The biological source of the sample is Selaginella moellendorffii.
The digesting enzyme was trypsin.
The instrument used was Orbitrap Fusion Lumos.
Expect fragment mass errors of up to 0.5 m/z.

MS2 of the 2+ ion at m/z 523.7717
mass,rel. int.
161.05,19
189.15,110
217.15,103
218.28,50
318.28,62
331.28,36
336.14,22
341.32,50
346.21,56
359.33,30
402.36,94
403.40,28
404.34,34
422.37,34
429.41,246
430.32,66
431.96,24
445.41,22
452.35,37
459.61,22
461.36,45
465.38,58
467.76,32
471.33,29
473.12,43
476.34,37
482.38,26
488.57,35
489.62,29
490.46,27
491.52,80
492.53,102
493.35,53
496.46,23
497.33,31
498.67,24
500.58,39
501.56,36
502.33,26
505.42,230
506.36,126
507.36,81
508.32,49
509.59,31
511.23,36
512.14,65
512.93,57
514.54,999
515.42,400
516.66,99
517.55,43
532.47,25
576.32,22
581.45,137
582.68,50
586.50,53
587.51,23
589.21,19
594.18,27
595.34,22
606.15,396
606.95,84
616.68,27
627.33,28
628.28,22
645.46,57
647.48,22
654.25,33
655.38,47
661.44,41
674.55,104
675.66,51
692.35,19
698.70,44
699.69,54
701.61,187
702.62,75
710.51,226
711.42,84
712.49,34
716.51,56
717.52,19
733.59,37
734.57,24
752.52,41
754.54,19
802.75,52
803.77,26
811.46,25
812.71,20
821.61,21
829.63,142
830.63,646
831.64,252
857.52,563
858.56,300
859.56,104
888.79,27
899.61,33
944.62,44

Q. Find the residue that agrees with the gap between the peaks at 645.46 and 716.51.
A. The gap comes to 71.05. The residue that fits is alanine (A), residue mass 71.04.

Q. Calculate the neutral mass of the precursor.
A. First m/z − 1.00728, then × 2: 1045.529 Da.

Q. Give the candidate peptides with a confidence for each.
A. SEEDALAIAK
Assignment confidence: 99%

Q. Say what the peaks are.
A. a2 (189.15); b2 (217.15); a3 (318.28); y3 (331.28); b3 (346.21); y4 (402.36); y4 M+1 (403.40); b4 (461.36); p-H2O(2+) (514.54); y6 (586.50); y6 M+1 (587.51); b6-H2O (627.33); b6 (645.46); y7 (701.61); y7 M+1 (702.62); b7 (716.51); b7 M+1 (717.52); b8-H2O (811.46); b8 (829.63); y8 (830.63); y8 M+1 (831.64)

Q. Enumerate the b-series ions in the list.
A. b2, b3, b4, b6, b7 and b8.

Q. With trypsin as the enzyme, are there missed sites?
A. The peptide contains none.

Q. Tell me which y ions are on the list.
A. y3, y4, y6, y7 and y8.

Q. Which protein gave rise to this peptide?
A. Carbamoyl phosphate synthase arginine-specific large chain, chloroplastic (SELMODRAFT_440891, D8RF71), residues 803 to 812; the same sequence is also encoded elsewhere (other genes: 1).